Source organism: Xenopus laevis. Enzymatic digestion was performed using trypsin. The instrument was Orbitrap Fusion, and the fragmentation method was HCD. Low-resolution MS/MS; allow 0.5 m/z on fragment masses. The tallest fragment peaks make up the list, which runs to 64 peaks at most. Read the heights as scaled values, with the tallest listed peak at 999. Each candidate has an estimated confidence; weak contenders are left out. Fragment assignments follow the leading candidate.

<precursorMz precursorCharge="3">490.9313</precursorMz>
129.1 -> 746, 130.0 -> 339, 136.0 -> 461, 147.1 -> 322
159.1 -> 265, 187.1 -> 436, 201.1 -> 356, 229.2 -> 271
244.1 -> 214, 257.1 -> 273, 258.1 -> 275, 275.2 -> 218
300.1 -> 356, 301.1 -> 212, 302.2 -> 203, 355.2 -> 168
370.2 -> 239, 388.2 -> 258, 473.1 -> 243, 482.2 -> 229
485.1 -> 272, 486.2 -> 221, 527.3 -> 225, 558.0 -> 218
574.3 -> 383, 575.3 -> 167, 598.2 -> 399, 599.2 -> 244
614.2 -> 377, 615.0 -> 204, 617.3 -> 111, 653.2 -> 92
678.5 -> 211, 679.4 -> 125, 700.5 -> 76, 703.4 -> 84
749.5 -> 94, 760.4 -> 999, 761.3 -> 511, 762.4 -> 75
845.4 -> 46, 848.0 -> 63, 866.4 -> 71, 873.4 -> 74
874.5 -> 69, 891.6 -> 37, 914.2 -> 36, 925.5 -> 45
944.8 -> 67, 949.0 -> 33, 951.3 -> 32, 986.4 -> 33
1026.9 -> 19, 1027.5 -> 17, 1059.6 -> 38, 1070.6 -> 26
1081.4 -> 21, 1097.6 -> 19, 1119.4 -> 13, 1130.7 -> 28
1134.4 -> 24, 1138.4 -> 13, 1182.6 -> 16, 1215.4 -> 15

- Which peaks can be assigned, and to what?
  147.1 y1 +K, 275.2 y2 +Q, 388.2 y3 +L, 574.3 y5 +GE, 703.4 y6 +E, 760.4 y7 +G, 873.4 y8 +L, 473.1 y9 2+ +A, 229.2 b2 +VE, 300.1 b3 +A, 527.3 b5 +IN, 598.2 b6 +A, 129.1 y1-H2O, 257.1 y2-H2O, 258.1 y2-NH3, 370.2 y3-H2O, 201.1 a2, 485.1 precursor-H2O 3+, 575.3 y5 M+1, 761.3 y7 M+1

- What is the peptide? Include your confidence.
  VEAINALGEGELQK
Match confidence: 99%
Close rivals: none